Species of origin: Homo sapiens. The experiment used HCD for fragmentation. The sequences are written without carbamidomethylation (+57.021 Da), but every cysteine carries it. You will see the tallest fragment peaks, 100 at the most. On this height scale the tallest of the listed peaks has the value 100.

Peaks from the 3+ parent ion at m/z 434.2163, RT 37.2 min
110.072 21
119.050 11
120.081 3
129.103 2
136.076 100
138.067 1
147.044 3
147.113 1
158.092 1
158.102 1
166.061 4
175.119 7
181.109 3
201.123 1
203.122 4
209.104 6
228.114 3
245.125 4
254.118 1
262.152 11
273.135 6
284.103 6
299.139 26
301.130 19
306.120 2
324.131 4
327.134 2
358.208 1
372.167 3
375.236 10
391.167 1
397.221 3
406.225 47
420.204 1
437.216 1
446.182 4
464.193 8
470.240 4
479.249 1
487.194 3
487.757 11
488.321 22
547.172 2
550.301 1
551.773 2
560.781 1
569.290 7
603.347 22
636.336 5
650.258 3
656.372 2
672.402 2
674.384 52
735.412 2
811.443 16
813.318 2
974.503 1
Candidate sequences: {"YYYHADLLSR": "99%"}
Mods: none; Monoisotopic mass: 1299.6248 Da; Share of listed intensity explained: 86%; Protein: Oxysterol-binding protein-related protein 5 (OSBPL5, Q9H0X9); Protein positions: 406-415; Organism: Homo sapiens; Stretches of unproven order: none
Ions assigned: 175.119 -> y1 +R; 262.152 -> y2 +S; 375.236 -> y3 +L; 488.321 -> y4 +L; 603.347 -> y5 +D; 674.384 -> y6 +A; 811.443 -> y7 +H; 406.225 -> y7^2+; 974.503 -> y8 +Y; 487.757 -> y8^2+; 569.290 -> y9^2+ +Y; 327.134 -> b2 +YY; 813.318 -> b6; 158.092 -> y1-NH3; 245.125 -> y2-NH3; 358.208 -> y3-NH3; 656.372 -> y6-H2O; 397.221 -> y7-H2O^2+; 560.781 -> y9-NH3^2+; 299.139 -> a2; 181.109 -> int HA-CO; 201.123 -> int LS; 209.104 -> int HA; 273.135 -> int YH-CO; 301.130 -> int YH; 324.131 -> int HAD; 372.167 -> int YHA; 437.216 -> int HADL; 464.193 -> int YYH; 487.194 -> int YHAD; 110.072 -> immonium H; 136.076 -> immonium Y